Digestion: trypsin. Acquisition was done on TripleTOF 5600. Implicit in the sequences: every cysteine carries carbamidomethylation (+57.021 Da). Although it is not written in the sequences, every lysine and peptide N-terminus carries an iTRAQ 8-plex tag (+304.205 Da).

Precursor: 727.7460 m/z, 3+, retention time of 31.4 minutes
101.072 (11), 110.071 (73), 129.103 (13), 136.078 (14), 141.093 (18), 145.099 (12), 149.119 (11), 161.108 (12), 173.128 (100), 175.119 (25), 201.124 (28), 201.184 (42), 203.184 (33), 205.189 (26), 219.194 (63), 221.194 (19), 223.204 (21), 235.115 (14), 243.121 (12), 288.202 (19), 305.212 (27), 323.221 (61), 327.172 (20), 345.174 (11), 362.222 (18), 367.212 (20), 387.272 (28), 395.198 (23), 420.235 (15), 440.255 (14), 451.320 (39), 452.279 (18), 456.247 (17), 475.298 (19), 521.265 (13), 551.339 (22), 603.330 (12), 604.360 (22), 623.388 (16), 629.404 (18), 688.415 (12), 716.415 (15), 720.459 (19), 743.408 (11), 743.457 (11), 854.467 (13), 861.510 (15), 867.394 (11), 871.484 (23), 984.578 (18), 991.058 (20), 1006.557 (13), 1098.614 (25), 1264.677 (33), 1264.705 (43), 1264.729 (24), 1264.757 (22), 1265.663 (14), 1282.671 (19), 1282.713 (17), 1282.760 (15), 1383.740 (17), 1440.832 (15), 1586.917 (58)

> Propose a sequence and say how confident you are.
1) TVSGIHPSNIQNLEVLR 99%

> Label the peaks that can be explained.
175.12 y1; 288.20 y2; 387.27 y3; 629.40 y5; 871.48 y7; 984.58 y8; 1098.61 y9; 1282.71 y11; 854.47 y7-NH3; 1264.71 y11-H2O; 1265.66 y11-NH3; 456.25 internal NLEV; 101.07 Imm-Q; 110.07 Imm-H; 305.21 cleaved tag

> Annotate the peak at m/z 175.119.
The signal at m/z 175.119 corresponds to y1, namely the last residue (R), charge 1+.

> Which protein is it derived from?
C-X-C motif chemokine (PPBP, A0ABI7X6W7), residues 55 to 71.

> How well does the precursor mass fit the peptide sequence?
The computed m/z is 727.7479; the error is therefore -2.7 ppm.

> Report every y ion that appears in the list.
y1, y2, y3, y5, y7, y8, y9 and y11.